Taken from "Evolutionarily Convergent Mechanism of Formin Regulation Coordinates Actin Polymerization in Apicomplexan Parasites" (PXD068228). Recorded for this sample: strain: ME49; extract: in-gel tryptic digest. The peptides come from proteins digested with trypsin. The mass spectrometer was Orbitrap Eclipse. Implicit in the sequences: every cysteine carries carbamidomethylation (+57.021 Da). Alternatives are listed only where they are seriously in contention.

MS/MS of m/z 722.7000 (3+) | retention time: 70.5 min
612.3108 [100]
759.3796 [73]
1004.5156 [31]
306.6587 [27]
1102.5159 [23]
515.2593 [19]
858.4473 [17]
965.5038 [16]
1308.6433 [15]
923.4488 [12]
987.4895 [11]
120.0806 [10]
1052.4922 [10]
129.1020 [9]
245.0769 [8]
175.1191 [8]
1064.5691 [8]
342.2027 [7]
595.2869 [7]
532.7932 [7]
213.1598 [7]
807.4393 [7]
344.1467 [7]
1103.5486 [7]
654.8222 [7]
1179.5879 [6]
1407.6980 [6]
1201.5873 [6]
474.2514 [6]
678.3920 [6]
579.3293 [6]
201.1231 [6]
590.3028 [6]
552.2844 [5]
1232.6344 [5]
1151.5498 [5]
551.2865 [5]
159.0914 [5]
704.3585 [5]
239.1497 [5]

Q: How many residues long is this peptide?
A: It contains 20 residues.

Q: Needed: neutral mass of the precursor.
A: 2165.078 Da, calculated as (m/z − 1.00728) × 3.

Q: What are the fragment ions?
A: 120.0806 = b2-H2O++, 175.1191 = y1+, 239.1497 = b2-H2O+, 245.0769 = internal DE, 306.6587 = y5++, 344.1467 = internal VDE, 474.2514 = b10-H2O++, 515.2593 = y4+, 532.7932 = b11++, 551.2865 = internal PPGAVE, 579.3293 = b6+, 590.3028 = b12++, 595.2869 = y5-NH3+, 612.3108 = y5+, 654.8222 = b13++, 678.3920 = b7+, 704.3585 = b14++, 759.3796 = y6+, 807.4393 = b8+, 858.4473 = y7+, 923.4488 = b18-NH3++, 965.5038 = b10+, 987.4895 = y8+, 1064.5691 = b11+, 1102.5159 = y9+, 1179.5879 = b12+, 1201.5873 = y10+, 1308.6433 = b13+, 1407.6980 = b14+

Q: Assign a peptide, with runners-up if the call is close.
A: KQPPGAVESAVDEVFPPNER
How sure: confident

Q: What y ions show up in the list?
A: y1, y4, y5, y6, y7, y8, y9 and y10.

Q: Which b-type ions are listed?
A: b6, b7, b8, b10, b11, b12, b13 and b14.